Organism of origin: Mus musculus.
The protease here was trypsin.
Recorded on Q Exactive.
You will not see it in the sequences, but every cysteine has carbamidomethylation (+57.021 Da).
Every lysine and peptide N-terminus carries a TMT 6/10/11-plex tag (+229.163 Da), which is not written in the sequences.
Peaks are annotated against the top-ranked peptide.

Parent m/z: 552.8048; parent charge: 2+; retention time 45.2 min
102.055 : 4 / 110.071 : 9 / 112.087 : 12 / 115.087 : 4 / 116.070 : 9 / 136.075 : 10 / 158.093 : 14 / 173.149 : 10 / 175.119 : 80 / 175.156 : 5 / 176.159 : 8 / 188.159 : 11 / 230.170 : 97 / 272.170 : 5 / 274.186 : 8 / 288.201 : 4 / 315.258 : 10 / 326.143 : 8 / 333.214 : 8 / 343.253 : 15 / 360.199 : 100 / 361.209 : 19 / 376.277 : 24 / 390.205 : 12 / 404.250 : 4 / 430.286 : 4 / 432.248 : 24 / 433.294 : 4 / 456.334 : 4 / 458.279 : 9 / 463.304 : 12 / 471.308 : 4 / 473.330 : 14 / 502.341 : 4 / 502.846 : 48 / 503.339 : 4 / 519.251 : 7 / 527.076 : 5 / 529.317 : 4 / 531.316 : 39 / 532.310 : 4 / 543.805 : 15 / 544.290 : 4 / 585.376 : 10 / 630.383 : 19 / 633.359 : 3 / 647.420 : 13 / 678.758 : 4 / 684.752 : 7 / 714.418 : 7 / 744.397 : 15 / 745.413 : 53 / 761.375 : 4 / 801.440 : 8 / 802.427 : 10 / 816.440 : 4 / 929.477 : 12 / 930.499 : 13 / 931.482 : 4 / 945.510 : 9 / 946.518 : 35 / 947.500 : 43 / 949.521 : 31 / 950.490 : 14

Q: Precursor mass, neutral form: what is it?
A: Taking the proton mass 1.00728 off the m/z and then multiplying by 2 gives 1103.595 Da.

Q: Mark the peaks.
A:
- Imm-R-NH3, 112.087
- y1-NH3, 158.093
- y1, 175.119
- whole tag, 230.170
- a1, 333.214
- y3, 360.199
- b1, 361.209
- a2, 404.250
- b2, 432.248
- b3, 531.316
- p-H2O^2, 543.805
- p-NH3^2, 544.290
- b4, 630.383
- y7, 744.397
- b5, 745.413
- b6, 802.427
- b7, 930.499

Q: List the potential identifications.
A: MAVVDGQR - 98%

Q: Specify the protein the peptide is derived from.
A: DNA mismatch repair protein Msh2 (Msh2, P43247), residues 152 to 159.

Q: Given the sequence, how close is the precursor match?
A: Error -0.9 ppm vs. calculated m/z 552.8053.